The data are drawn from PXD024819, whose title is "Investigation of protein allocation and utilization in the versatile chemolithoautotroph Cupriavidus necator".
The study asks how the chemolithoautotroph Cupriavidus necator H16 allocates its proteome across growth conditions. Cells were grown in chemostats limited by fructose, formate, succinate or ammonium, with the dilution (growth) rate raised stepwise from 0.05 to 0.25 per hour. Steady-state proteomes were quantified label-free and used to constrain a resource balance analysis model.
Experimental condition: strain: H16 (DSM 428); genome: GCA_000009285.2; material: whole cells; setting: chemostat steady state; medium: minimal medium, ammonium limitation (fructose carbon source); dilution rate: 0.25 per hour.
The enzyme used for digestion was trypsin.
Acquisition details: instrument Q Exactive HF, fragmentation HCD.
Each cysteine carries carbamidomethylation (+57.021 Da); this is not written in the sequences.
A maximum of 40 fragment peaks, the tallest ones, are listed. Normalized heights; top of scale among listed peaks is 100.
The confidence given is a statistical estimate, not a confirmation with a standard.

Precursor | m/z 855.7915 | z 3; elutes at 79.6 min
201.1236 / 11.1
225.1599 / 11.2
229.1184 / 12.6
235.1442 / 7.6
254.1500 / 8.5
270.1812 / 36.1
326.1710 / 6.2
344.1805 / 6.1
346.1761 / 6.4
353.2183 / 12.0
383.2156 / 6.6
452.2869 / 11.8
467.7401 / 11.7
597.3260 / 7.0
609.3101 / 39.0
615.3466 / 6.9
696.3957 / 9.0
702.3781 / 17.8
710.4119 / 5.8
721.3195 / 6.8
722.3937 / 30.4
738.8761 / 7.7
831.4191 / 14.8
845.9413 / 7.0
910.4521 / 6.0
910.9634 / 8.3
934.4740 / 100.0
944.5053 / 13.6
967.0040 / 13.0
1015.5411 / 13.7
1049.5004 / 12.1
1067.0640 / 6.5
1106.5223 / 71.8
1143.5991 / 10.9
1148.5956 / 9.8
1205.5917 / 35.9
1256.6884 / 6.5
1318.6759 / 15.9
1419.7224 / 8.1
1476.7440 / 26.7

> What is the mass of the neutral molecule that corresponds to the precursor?
It is 2564.353 Da, since (m/z − 1.00728) × 3 gives that value.

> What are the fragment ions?
  383.2156 y3
  609.3101 y5
  722.3937 y6
  934.4740 y8
  467.7401 y8 2+
  1049.5004 y9
  1106.5223 y10
  1205.5917 y11
  1318.6759 y12
  1419.7224 y13
  1476.7440 y14
  738.8761 y14 2+
  845.9413 y16 2+
  967.0040 y18 2+
  1067.0640 y20 2+
  1148.5956 y21 2+
  270.1812 b3
  615.3466 b6-H2O
  201.1236 SI internal
  229.1184 DL internal
  326.1710 PDL internal
  344.1805 IET internal

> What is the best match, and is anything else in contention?
GLVYSIIETLGTLVGDPDLPEHAR
Estimated confidence: 0.99